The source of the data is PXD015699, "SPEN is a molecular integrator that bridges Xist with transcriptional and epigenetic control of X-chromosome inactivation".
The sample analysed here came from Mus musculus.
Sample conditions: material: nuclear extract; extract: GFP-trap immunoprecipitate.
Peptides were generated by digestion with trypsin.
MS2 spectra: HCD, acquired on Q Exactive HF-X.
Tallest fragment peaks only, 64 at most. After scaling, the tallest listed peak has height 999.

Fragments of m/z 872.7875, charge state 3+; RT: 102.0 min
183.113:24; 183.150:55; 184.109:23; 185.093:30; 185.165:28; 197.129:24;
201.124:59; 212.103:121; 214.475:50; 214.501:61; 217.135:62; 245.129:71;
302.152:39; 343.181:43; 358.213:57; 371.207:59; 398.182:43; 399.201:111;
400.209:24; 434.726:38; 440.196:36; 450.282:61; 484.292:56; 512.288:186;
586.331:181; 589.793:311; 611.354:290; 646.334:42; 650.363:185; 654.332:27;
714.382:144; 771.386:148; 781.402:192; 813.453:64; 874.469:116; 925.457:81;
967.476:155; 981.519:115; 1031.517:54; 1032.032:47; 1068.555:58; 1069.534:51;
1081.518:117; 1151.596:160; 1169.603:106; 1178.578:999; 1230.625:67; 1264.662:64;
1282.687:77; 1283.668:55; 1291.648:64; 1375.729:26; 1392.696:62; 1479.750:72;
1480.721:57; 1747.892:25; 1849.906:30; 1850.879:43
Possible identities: {"GVPGPFLVCGPLSTLPNWMAEFKR": "99%"}
Formula: C122H186N30O30S2 | Precursor error: +0.5 ppm | Share of listed intensity explained: 64% | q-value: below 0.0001 | Protein match: Lymphocyte-specific helicase (Hells, Q60848) | Position in protein: 252-275 | Order not shown by the fragments: G1-V2, P3-F6, L7-V8, C9-L12, A20-E21, F22-R24
Annotated peaks:
450.282 y3 +FKR
650.363 y5 +AE
781.402 y6 +M
967.476 y7 +W
1081.518 y8 +N
1178.578 y9 +P
589.793 y9++
1291.648 y10 +L
646.334 y10++
1392.696 y11 +T
1479.750 y12 +S
1849.906 y16
925.457 y16++
1031.517 y18++ +LV
1230.625 y22++
217.135 y3-NH3++
183.113 int LS-H2O
184.109 int PN-CO
197.129 int VP
201.124 int LS
212.103 int PN
245.129 int PF
302.152 int GPF
358.213 int PFL
398.182 int PNW
399.201 int PGPF
512.288 int PGPFL
611.354 int PGPFLV